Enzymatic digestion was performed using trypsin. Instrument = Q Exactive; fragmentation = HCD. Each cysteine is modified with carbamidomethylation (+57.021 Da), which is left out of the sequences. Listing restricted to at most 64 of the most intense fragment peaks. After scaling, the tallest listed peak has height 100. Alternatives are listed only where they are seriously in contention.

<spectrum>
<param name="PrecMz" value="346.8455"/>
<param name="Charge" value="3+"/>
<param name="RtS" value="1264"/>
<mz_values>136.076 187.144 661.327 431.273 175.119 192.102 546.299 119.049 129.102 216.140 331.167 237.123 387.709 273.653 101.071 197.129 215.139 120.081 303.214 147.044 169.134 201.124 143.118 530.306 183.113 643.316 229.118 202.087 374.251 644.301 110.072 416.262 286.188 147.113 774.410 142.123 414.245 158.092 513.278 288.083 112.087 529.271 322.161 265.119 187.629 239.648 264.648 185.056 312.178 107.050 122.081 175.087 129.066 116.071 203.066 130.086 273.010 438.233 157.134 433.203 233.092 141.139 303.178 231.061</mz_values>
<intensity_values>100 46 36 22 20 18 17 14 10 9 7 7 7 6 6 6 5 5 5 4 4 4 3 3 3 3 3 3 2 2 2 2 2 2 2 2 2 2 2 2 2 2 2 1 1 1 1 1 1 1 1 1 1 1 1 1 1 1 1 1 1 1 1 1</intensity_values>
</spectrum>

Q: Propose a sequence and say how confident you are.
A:
#1 YTLDDGAKR (prob. 0.99)

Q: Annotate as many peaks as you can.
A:
| m/z | ion |
|---|---|
| 101.071 | int GA-CO |
| 112.087 | imm R-NH3 |
| 129.066 | int GA |
| 136.076 | imm Y |
| 158.092 | y1-NH3 |
| 175.119 | y1 |
| 187.144 | int TL-CO |
| 187.629 | y3 2+ |
| 197.129 | int TL-H2O |
| 201.124 | int LD-CO |
| 203.066 | int DD-CO |
| 215.139 | int TL |
| 216.140 | y4 2+ |
| 229.118 | int LD |
| 231.061 | int DD |
| 237.123 | a2 |
| 264.648 | y5-H2O 2+ |
| 265.119 | b2 |
| 273.653 | y5 2+ |
| 286.188 | y2-NH3 |
| 288.083 | int DDG |
| 303.214 | y2 |
| 322.161 | y6-H2O 2+ |
| 331.167 | y6 2+ |
| 374.251 | y3 |
| 387.709 | y7 2+ |
| 414.245 | y4-NH3 |
| 431.273 | y4 |
| 438.233 | y8 2+ |
| 529.271 | y5-NH3 |
| 546.299 | y5 |
| 643.316 | y6-H2O |
| 644.301 | y6-NH3 |
| 661.327 | y6 |
| 774.410 | y7 |